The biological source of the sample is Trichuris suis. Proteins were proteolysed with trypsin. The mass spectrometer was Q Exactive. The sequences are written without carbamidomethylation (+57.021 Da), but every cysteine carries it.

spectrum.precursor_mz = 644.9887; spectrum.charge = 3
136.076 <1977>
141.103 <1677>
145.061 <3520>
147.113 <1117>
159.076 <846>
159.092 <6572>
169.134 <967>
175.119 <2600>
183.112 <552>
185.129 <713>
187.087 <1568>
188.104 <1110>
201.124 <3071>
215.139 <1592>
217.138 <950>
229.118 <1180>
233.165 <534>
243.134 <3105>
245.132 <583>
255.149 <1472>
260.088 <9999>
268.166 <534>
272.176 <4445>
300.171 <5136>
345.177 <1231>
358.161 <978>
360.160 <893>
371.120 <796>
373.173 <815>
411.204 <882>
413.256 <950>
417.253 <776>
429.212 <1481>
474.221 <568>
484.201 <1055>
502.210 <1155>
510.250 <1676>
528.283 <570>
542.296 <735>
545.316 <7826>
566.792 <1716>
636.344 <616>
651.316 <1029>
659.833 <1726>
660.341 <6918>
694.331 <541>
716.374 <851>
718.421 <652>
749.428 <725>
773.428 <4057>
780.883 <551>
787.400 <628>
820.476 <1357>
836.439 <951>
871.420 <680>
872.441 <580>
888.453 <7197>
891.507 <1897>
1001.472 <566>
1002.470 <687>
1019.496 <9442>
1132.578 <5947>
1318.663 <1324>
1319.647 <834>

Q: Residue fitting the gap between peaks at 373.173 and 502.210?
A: The gap amounts to 129.037; the matching residue is glutamate (E) at residue mass 129.043.

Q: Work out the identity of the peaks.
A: 175.119 -> y1+ +R; 417.253 -> y3+ +NK; 545.316 -> y5+ +GA; 660.341 -> y6+ +D; 773.428 -> y7+ +I; 888.453 -> y8+ +D; 1019.496 -> y9+ +M; 510.250 -> y9++; 1132.578 -> y10+ +L; 566.792 -> y10++; 1318.663 -> y11+ +W; 659.833 -> y11++; 716.374 -> y12++ +L; 145.061 -> b2+ +SG; 260.088 -> b3+ +D; 373.173 -> b4+ +L; 502.210 -> b5+ +E; 528.283 -> y5-NH3+; 871.420 -> y8-NH3+; 1001.472 -> y9-H2O+; 1002.470 -> y9-NH3+; 651.316 -> y11-NH3++; 484.201 -> b5-H2O+; 345.177 -> a4+; 474.221 -> a5+; 201.124 -> internal-DL-CO; 215.139 -> internal-LE-CO; 217.138 -> internal-LM-CO; 229.118 -> internal-DL; 243.134 -> internal-LE; 245.132 -> internal-LM; 272.176 -> internal-LW-CO; 300.171 -> internal-LW; 358.161 -> internal-DLE; 360.160 -> internal-LMD; 411.204 -> internal-ELW-H2O; 413.256 -> internal-LWL; 429.212 -> internal-ELW; 542.296 -> internal-LELW; 159.092 -> imm W

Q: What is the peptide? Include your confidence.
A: SGDLELWLMDIDGANKR
Estimated probability: 99%

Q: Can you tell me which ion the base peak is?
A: The m/z 260.088 peak is b3+, meaning the first 3 residues (SGD), charge 1+.